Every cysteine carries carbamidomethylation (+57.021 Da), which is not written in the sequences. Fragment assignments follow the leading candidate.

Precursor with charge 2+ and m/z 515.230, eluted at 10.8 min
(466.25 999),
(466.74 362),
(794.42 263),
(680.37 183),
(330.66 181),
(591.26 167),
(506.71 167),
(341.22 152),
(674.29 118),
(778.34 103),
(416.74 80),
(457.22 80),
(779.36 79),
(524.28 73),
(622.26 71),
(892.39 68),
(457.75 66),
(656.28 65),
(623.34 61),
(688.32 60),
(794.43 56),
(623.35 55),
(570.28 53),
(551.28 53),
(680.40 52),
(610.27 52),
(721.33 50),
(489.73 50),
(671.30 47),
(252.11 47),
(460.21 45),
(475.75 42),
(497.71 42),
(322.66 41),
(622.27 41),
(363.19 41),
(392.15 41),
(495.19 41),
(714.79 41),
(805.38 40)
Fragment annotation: y3 +PPK at 341.22, y6 +GGS(+79.97) at 622.26, y7 +V at 721.33, y8 +G at 778.34, y9 +N at 892.39, b2 +HN at 252.11, y6-H3PO4 at 524.28, y7-H3PO4 at 623.35, y8-H3PO4 at 680.37, y9-H3PO4 at 794.42, b7-H3PO4 at 591.26, b8-H3PO4 at 688.32, precursor-NH3++ at 506.71
Likeliest peptide: HNGVGGS(+79.97)PPK
Chance of being right: 99%
Modifications: phosphorylation on S7
Monoisotopic mass: 1028.4441 Da
Explained intensity: 34%
Protein: Paired amphipathic helix protein Sin3a (SIN3A, Q96ST3)
Residues: 854-863
Species: Homo sapiens

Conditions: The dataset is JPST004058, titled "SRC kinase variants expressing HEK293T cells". Sample from Homo sapiens. Conditions of this sample: strain: HEK293T; material: cell lysate; extract: TiO2 phosphopeptide enrichment. The digestion used trypsin.